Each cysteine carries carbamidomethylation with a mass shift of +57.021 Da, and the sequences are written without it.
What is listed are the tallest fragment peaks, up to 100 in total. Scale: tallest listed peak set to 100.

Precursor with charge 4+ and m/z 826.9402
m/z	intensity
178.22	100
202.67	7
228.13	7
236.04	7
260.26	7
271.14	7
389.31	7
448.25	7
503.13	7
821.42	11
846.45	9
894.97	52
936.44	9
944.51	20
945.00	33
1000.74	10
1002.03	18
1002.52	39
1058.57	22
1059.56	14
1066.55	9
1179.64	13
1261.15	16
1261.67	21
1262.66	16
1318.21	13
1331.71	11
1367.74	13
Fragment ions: b4 (271.14) | y7 (846.45) | y15(2+) (894.97) | y16(2+) (944.51) | y17(2+) (1002.03) | y17(2+) 13C (1002.52) | y18(2+) (1058.57) | b19(2+) (1059.56) | y19(2+) (1179.64) | y20(2+) (1261.15)
Candidate peptides:
#1 AAGASDVVLYK(+114.04)IDVPANRYDLLCLEGLVR [fairly confident, 90%]
Chemical formula: C146H238N40O45S
Calculated mass: 3303.7285 Da
Mass error: +1.0 ppm
Explained intensity: 42%
Protein: Phenylalanine--tRNA ligase beta subunit (FARSB, Q9NSD9)
Position in protein: 54-82
Measured neutral mass: 3303.732 Da
Stretches of unproven order: A1-A4, S5-L9, P15-Y19, D20-L22, C23-R29

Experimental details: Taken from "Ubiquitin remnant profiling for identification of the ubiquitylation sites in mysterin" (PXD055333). Origin (species): Homo sapiens. Sample details: strain: HEK293T; material: cells; genotype: mysterin wild type overexpression; extract: K-ε-GG ubiquitin remnant peptide enrichment. Cleaved with trypsin. MS instrument: Orbitrap Fusion Lumos | fragmentation: HCD.